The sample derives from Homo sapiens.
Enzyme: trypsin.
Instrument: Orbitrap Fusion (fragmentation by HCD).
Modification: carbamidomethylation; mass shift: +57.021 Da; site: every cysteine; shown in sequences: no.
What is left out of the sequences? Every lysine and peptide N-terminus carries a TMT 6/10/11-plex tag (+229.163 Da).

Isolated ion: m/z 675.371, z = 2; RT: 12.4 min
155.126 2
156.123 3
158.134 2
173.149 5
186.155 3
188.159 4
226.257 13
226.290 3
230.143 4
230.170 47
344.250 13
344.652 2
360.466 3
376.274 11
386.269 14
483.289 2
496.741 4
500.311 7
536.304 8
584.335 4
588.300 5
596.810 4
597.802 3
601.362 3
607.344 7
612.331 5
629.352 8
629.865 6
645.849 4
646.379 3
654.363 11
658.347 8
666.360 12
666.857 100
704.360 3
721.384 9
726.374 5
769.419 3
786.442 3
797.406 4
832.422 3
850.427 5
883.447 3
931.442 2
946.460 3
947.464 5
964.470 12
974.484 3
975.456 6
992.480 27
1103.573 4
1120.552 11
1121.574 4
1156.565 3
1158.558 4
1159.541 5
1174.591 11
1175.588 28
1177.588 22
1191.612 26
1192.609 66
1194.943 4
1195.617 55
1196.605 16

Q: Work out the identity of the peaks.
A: 230.170 (intact tag), 376.274 (y1), 386.269 (b1), 483.289 (b2-NH3), 500.311 (b2), 536.304 (y2), 601.362 (a3), 607.344 (y3), 612.331 (b3-NH3), 629.352 (b3), 666.360 (precursor-H2O++), 666.857 (precursor-NH3++), 704.360 (y4-NH3), 721.384 (y4), 726.374 (b4-NH3), 797.406 (b5-NH3), 832.422 (y5-H2O), 850.427 (y5), 946.460 (y6-H2O), 964.470 (y6)

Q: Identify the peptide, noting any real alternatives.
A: RNENACK (confidence 99%)

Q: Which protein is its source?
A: Aspartyl/asparaginyl beta-hydroxylase (ASPH, Q12797), residues 636 to 642.

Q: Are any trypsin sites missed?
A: It contains 1, located after R1.

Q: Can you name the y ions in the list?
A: y1, y2, y3, y4, y5 and y6.